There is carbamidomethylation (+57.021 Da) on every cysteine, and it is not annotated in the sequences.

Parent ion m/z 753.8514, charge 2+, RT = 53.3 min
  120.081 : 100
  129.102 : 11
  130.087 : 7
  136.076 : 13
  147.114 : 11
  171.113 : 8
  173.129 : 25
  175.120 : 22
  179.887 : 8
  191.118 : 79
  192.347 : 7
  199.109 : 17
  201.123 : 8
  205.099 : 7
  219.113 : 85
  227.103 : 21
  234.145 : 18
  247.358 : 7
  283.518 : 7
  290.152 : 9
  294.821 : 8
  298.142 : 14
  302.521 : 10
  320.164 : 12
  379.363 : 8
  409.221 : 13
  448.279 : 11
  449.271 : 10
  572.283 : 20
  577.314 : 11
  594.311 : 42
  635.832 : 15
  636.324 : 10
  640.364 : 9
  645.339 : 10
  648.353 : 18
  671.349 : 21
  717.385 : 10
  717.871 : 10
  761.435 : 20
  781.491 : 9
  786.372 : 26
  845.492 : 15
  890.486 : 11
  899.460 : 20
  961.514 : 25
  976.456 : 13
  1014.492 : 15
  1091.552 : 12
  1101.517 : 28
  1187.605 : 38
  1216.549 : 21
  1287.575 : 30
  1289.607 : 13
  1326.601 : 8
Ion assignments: immonium F = 120.081, b2 = 219.113, a2 = 191.118, y11 = 1287.575, y9 = 1101.517, y6 = 786.372, y1 = 175.120, y5 = 671.349, y10 = 1216.549, y7 = 899.460, y4 = 572.283, y8 = 1014.492, immonium Y = 136.076, y3 = 409.221, b3 = 290.152
Candidate: FAADSDLDVYSFR with an M+1 precursor 0.99
Elemental formula: C68H96N16O23 | Matched intensity: 49% | Cleavages seen: 10 of 12 | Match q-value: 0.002 | Taxon: Craspedostauros australis | Neutral mass: 1505.688 Da (M+1 peak) | Residues the ladder does not order: F1-A2, S11-F12

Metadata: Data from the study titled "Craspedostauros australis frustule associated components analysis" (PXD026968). organism=Craspedostauros australis. Proteomic characterization of frustule associated components (FACs) from the fouling diatom Craspedostauros australis, to identify the polypeptide (caFAP1) that forms the cell wall coating. Anion-exchange purified FACs were analysed as gel bands, and the whole urea/DTT cell wall extract was analysed in gel pieces. Proteins were digested with trypsin. The instrument used was Q Exactive HF.